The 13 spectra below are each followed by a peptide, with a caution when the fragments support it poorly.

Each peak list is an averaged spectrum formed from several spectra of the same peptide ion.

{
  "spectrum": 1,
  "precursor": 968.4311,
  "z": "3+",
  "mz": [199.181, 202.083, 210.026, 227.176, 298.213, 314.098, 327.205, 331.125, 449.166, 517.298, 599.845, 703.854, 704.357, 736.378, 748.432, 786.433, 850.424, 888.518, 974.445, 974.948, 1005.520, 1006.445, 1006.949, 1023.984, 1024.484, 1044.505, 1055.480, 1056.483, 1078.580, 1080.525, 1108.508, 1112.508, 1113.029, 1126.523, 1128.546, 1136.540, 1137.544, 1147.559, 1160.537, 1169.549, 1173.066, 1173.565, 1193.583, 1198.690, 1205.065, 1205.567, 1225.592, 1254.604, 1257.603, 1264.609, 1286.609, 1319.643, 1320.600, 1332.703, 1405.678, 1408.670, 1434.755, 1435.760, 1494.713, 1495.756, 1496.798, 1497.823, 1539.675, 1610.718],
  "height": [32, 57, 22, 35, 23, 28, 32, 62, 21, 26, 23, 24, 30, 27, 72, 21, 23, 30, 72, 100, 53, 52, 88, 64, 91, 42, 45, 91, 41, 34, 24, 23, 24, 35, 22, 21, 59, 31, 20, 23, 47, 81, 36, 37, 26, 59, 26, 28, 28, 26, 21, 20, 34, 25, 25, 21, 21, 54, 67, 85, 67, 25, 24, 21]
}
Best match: SNEYAN(+0.98)LVGGERYEPDEENPM(+15.99)LGFR
Confidence in the match: fair
Lower-ranked matches: SNEYANLVGGERYEPDEEN(+0.98)PM(+15.99)LGFR (speculative)
Species: Escherichia coli
Matched peaks (best match): 202.083 = b2 | 314.098 = b3-NH3 | 331.125 = b3 | 736.378 = y6 | 786.433 = y7-CH4SO | 850.424 = y7 | 1006.445 = b10 | 1044.505 = y9-CH4SO | 1080.525 = y19-CH4SO++ | 1108.508 = y9 | 1112.508 = y19++ | 1173.565 = y21-CH4SO++ | 1205.567 = y21++ | 1320.600 = y11

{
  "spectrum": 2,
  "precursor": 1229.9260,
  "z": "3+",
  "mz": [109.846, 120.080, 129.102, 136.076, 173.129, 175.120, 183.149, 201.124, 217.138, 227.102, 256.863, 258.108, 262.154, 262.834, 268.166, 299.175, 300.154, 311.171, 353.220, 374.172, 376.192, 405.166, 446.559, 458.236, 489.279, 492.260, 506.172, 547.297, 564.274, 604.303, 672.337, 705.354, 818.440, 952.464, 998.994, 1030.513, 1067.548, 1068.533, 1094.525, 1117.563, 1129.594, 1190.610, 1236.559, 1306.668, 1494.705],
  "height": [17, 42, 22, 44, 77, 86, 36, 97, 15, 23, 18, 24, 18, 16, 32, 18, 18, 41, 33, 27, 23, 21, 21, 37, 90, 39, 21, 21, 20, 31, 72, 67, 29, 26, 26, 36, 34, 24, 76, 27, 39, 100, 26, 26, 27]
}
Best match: SLIGAFAGSN(+0.98)PAAFHAEDGSGYLFLVEM(+15.99)LTDLNSR
Confidence in the match: good
Mods: deamidation on N10 and oxidation on M28; Species: Escherichia coli
Matched peaks: 120.080 = imm F | 136.076 = imm Y | 173.129 = a2 | 175.120 = y1 | 201.124 = b2 | 262.154 = y2 | 353.220 = b4-H2O | 376.192 = y3 | 489.279 = y4 | 604.303 = y5 | 705.354 = y6 | 818.440 = y7 | 1030.513 = y9-CH4SO | 1094.525 = y9 | 1129.594 = y10-CH4SO | 1306.668 = y11

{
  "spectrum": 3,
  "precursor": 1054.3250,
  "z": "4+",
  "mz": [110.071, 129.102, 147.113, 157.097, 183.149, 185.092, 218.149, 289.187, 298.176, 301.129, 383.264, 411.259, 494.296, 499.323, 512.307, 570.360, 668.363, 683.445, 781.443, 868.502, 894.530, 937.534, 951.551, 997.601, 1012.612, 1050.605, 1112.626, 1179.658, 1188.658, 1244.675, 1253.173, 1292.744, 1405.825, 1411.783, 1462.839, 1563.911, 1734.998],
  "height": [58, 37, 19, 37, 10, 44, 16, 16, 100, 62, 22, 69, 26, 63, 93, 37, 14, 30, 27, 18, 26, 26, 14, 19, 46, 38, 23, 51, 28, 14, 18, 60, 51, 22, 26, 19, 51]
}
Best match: SPLLTPEKAIELLGTM(+15.99)QGGYNIHPLIDALDDAKLAPIAAK
Confidence in the match: firm
Mods: oxidation on M16; Species: Escherichia coli
Matched peaks: 110.071 = imm H | 129.102 = y1-H2O | 147.113 = y1 | 157.097 = a2 | 185.092 = b2 | 218.149 = y2 | 289.187 = y3 | 298.176 = b3 | 383.264 = a4 | 411.259 = b4 | 494.296 = b5-H2O | 499.323 = y5 | 512.307 = b5 | 570.360 = y6 | 668.363 = internal-PEKAIE | 683.445 = y7 | 937.534 = b9 | 997.601 = y10 | 1112.626 = y11 | 1179.658 = b11 | 1188.658 = y23++ | 1292.744 = b12 | 1405.825 = b13 | 1411.783 = y14 | 1462.839 = b14 | 1734.998 = y17

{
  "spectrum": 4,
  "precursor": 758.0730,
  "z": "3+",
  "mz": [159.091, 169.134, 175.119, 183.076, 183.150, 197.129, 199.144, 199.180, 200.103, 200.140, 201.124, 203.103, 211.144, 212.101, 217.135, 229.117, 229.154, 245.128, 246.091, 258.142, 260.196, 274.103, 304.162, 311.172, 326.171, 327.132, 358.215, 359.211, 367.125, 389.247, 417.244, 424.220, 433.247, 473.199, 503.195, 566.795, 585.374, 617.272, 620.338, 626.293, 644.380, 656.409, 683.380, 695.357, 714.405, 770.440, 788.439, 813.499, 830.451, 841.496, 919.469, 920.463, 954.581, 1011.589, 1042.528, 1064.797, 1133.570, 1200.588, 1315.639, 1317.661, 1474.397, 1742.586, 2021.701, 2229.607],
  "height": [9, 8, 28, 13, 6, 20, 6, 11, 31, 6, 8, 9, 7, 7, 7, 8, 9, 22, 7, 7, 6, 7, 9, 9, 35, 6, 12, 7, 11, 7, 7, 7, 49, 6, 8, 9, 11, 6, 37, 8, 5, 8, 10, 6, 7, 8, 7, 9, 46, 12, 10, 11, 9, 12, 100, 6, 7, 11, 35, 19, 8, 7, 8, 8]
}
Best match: RLTTIANALGNNIN(+0.98)GQPVNYK
Confidence in the match: tentative
Lower-ranked matches: RLTTIANALGNN(+0.98)INGQPVNYK (speculative); RLTTIANALGN(+0.98)NINGQPVNYK (speculative)
Species: Escherichia coli
Matched peaks (best match): 424.220 = y3 | 585.374 = b5 | 620.338 = y5 | 656.409 = b6 | 770.440 = b7 | 813.499 = a8 | 841.496 = b8 | 920.463 = y8 | 954.581 = b9 | 1011.589 = b10

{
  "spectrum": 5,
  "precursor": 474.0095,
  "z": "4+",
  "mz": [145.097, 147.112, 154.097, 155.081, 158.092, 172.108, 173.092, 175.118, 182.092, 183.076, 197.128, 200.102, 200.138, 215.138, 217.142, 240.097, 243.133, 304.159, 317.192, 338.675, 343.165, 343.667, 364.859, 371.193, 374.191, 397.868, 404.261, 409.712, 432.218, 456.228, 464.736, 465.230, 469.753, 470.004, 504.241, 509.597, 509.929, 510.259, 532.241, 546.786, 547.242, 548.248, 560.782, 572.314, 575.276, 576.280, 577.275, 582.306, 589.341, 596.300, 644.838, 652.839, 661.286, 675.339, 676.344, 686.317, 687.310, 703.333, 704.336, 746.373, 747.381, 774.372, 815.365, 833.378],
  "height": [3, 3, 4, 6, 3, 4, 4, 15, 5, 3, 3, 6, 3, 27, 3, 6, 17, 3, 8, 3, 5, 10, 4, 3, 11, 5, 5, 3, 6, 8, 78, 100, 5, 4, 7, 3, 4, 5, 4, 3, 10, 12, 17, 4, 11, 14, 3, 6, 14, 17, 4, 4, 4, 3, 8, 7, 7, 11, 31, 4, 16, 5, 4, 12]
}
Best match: RPVTGNN(+0.98)RSHALNATKR
Confidence in the match: tentative
Lower-ranked matches: RPVTGN(+0.98)NRSHALNATKR (tentative)
Species: Escherichia coli
Matched peaks (best match): 158.092 = y1-NH3 | 175.118 = y1 | 374.191 = b10+++ | 397.868 = b11+++ | 404.261 = y3 | 469.753 = precursor-NH3++++ | 470.004 = precursor-NH3++++ iso1 | 560.782 = b10++ | 572.314 = y5-NH3 | 589.341 = y5 | 596.300 = b11++ | 652.839 = b12++

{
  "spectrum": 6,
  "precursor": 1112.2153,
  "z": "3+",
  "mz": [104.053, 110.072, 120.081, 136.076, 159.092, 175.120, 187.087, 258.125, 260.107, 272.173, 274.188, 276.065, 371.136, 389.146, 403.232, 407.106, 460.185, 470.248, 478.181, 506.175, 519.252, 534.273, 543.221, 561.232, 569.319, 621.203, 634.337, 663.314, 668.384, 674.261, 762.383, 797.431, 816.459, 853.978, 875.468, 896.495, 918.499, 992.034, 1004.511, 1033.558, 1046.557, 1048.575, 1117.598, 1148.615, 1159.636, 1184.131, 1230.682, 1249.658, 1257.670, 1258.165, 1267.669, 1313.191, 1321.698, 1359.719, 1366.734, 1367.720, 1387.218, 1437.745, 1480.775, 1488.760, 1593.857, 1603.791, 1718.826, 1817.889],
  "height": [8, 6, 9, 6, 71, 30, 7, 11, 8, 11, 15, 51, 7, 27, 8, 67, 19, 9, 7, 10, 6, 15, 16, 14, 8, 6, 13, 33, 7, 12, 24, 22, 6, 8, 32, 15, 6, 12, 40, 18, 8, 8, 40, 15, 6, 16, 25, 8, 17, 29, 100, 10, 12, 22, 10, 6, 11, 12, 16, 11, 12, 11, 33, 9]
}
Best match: SDWATMQ(+0.98)FAAEIFEILNVPHHVEVVSAHR
Confidence in the match: firm
Mods: deamidation on Q7; Species: Escherichia coli
Matched peaks: 104.053 = imm M | 110.072 = imm H | 120.081 = imm F | 159.092 = imm W | 175.120 = y1 | 258.125 = internal-WA | 371.136 = b3-H2O | 389.146 = b3 | 460.185 = b4 | 470.248 = y4 | 519.252 = internal-EIFE | 543.221 = b5-H2O | 561.232 = b5 | 569.319 = y5 | 634.337 = y11++ | 668.384 = y6 | 674.261 = b6-H2O | 797.431 = y7 | 853.978 = y15++ | 896.495 = y8 | 918.499 = y16++ | 992.034 = y17++ | 1033.558 = y9 | 1048.575 = y18++ | 1148.615 = y20++ | 1184.131 = y21++ | 1249.658 = y11-H2O | 1257.670 = y22++ | 1258.165 = y22++ iso1 | 1267.669 = y11 | 1313.191 = y23-H2O++ | 1366.734 = y12 | 1367.720 = y12 iso1 | 1480.775 = y13 | 1593.857 = y14

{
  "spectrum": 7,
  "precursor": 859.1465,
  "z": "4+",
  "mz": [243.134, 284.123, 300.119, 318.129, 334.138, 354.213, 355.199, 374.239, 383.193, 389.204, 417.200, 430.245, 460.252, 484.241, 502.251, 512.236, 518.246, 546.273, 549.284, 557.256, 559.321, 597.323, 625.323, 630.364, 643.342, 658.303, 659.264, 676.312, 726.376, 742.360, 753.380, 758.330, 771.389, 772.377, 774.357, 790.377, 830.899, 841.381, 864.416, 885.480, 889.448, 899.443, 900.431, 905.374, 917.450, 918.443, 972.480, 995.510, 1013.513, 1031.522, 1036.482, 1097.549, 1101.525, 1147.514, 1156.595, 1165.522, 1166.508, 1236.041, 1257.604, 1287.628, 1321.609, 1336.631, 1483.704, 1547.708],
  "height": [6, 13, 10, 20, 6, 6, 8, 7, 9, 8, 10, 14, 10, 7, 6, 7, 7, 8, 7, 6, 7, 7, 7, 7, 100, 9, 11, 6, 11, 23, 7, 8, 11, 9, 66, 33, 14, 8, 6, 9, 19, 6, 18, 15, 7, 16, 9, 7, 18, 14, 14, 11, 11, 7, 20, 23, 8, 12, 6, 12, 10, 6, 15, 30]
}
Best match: RYPEVN(+0.98)ASIDGDDVVYHNYFDVSM(+15.99)AVSTPR
Confidence in the match: fair
Lower-ranked matches: RYPEVNASIDGDDVVYHN(+0.98)YFDVSM(+15.99)AVSTPR (speculative)
Species: Escherichia coli
Matched peaks (best match): 355.199 = y3-H2O | 389.204 = y7++ | 460.252 = y4 | 546.273 = b4 | 559.321 = y5 | 630.364 = y6 | 742.360 = b6-H2O | 758.330 = b14-NH3++ | 864.416 = y8 | 900.431 = b8-H2O | 918.443 = b8 | 1013.513 = b9-H2O | 1031.522 = b9 | 1236.041 = b21++

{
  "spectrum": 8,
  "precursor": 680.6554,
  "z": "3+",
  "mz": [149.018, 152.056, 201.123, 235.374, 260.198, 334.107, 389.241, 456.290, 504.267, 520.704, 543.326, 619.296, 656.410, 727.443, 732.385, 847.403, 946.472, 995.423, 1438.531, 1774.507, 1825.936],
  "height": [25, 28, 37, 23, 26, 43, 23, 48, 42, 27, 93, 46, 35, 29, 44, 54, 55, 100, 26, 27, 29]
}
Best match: SEQHAQGADAVVDLN(+0.98)N(+0.98)ELK
Confidence in the match: good
Mods: deamidation on N15 and deamidation on N16; Species: Escherichia coli
Matched peaks: 260.198 = y2 | 389.241 = y3 | 504.267 = y4 | 619.296 = y5 | 732.385 = y6 | 847.403 = y7 | 946.472 = y8 | 995.423 = b10

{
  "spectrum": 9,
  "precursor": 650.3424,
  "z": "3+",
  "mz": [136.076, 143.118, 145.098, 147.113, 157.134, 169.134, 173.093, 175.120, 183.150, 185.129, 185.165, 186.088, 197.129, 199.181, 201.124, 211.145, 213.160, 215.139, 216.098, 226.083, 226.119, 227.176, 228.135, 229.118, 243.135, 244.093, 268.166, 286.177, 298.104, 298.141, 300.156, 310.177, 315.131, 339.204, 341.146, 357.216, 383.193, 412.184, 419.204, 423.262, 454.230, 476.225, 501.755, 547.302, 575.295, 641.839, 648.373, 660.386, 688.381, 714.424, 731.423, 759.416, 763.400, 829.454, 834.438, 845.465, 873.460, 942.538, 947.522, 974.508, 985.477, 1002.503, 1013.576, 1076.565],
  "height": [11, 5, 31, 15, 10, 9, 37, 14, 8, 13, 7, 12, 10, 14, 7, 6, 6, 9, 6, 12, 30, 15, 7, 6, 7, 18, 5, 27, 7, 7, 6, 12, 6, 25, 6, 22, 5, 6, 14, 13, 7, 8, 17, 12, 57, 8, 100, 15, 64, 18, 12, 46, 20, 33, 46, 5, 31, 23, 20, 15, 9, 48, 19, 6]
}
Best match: RFDGVLANELADPQLYK
Confidence in the match: firm
Mods: none
Matched peaks: 136.076 = imm Y | 147.113 = y1 | 157.134 = internal-LA-CO | 185.129 = internal-LA | 185.165 = internal-VL-CO | 186.088 = internal-AN | 213.160 = internal-VL | 215.139 = internal-EL-CO | 216.098 = internal-NE-CO | 226.083 = internal-NE-H2O | 226.119 = internal-PQ | 243.135 = internal-EL | 244.093 = internal-NE | 300.156 = internal-LAD | 310.177 = y2 | 315.131 = internal-ANE | 339.204 = internal-PQL | 341.146 = internal-DPQ | 412.184 = internal-ADPQ | 419.204 = b3 | 423.262 = y3 | 454.230 = internal-DPQL | 476.225 = b4 | 501.755 = b9++ | 547.302 = a5 | 575.295 = b5 | 648.373 = y5 | 660.386 = a6 | 688.381 = b6 | 731.423 = a7 | 759.416 = b7 | 763.400 = y6 | 834.438 = y7 | 845.465 = a8 | 873.460 = b8 | 947.522 = y8 | 974.508 = a9 | 985.477 = b9-NH3 | 1002.503 = b9 | 1076.565 = y9

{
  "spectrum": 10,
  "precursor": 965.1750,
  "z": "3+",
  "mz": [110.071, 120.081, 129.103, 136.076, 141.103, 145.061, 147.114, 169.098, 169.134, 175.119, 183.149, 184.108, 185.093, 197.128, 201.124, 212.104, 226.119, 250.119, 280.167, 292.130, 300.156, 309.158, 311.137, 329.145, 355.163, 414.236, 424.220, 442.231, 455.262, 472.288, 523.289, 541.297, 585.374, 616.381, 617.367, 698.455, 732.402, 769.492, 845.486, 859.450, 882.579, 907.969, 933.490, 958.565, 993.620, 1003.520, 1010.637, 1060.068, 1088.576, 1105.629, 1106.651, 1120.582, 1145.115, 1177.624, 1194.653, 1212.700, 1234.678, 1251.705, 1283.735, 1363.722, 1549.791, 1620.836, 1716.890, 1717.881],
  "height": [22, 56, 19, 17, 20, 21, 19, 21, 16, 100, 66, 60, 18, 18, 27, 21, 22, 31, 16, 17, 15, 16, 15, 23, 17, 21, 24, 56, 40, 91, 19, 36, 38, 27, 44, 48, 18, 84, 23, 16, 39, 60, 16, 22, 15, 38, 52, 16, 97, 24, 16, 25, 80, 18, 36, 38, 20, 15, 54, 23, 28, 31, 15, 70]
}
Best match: SGSPLVIGLGM(+15.99)GENFIASDQLALLPVTR + a sodium ion in place of a proton (+21.982 Da) (site open)
Confidence in the match: firm
Species: Escherichia coli
Matched peaks: 120.081 = imm F | 145.061 = b2 | 169.134 = internal-PV-CO | 175.119 = y1 | 185.093 = internal-SP | 197.128 = internal-PV | 201.124 = internal-VT | 311.137 = b4-H2O | 329.145 = b4 | 414.236 = a5 | 424.220 = b5-H2O | 442.231 = b5 | 455.262 = y4-NH3 | 472.288 = y4 | 523.289 = b6-H2O | 541.297 = b6 | 585.374 = y5 | 698.455 = y6 | 769.492 = y7 | 882.579 = y8 | 933.490 = y17++ | 993.620 = y9-NH3 | 1010.637 = y9 | 1088.576 = y21-CH4SO++ | 1120.582 = y21++ | 1212.700 = y11 | 1283.735 = y12

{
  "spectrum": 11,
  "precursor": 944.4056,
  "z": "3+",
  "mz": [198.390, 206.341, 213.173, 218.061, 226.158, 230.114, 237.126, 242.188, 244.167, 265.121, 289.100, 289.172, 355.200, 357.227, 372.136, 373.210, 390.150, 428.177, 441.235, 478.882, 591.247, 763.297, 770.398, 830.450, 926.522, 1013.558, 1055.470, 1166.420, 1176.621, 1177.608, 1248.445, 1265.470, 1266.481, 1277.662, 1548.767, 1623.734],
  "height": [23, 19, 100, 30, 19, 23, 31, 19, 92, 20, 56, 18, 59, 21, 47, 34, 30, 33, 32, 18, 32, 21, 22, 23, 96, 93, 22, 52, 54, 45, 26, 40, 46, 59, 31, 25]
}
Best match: SPDQYGDN(+0.98)C(+57.02)EVC(+57.02)GATYSPTELIEPK
Confidence in the match: good
Mods: deamidation on N8, carbamidomethylation on C9 and carbamidomethylation on C12; Species: Escherichia coli
Matched peaks: 218.061 = internal-C(+57.02)G | 226.158 = y2-H2O | 230.114 = internal-GAT | 237.126 = internal-TY-CO | 244.167 = y2 | 265.121 = internal-TY | 289.100 = internal-C(+57.02)GA | 355.200 = y3-H2O | 373.210 = y3 | 390.150 = internal-C(+57.02)GAT | 428.177 = b4 | 441.235 = internal-PTEL | 591.247 = b5 | 763.297 = b7 | 926.522 = y8 | 1013.558 = y9 | 1176.621 = y10 | 1177.608 = y10 iso1 | 1248.445 = b11-H2O | 1266.481 = b11 | 1277.662 = y11 | 1548.767 = y14-NH3

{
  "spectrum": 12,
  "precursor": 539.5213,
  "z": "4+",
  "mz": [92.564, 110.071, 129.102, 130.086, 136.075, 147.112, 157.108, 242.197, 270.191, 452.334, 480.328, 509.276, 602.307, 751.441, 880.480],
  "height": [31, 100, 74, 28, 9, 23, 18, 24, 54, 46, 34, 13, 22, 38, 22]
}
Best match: RIPIVGDEHADMEKGTGCVK
Confidence in the match: good
Mods: none; Species: Escherichia coli
Matched peaks: 110.071 = imm H | 129.102 = y1-H2O | 130.086 = y1-NH3 | 147.112 = y1 | 242.197 = a2 | 270.191 = b2 | 452.334 = a4 | 480.328 = b4 | 509.276 = b9++ | 602.307 = b11++ | 751.441 = b7 | 880.480 = b8

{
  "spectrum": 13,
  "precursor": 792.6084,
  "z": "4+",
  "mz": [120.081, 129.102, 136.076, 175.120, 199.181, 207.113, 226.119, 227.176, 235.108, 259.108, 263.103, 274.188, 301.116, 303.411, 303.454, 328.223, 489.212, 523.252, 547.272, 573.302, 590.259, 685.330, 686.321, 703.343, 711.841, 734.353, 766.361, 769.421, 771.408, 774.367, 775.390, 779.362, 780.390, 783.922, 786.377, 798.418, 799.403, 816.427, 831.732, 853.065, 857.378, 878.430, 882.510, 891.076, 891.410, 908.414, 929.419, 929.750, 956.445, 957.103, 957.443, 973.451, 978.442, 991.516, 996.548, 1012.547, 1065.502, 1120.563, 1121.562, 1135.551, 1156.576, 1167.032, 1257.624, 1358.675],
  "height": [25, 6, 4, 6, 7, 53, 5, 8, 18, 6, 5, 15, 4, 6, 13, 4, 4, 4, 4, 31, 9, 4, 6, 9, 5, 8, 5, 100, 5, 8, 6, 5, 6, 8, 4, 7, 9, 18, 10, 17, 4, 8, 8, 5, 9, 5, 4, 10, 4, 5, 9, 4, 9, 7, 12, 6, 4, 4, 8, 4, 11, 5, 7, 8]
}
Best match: SFFDNPQMALAKDNEQDM(+15.99)IVKEM(+15.99)YDR
Confidence in the match: good
Mods: oxidation on M18 and oxidation on M23; Species: Escherichia coli
Matched peaks: 120.081 = imm F | 136.076 = imm Y | 175.120 = y1 | 207.113 = a2 | 235.108 = b2 | 734.353 = y18+++ | 853.065 = y21+++ | 857.378 = y6 | 891.076 = y22+++ | 891.410 = y22+++ iso1 | 929.419 = y23+++ | 929.750 = y23+++ iso1 | 956.445 = y7 | 978.442 = y24+++ | 1065.502 = y17++

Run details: In terms of species, the sample is from Escherichia coli. Tandem mass spectra were obtained by HCD.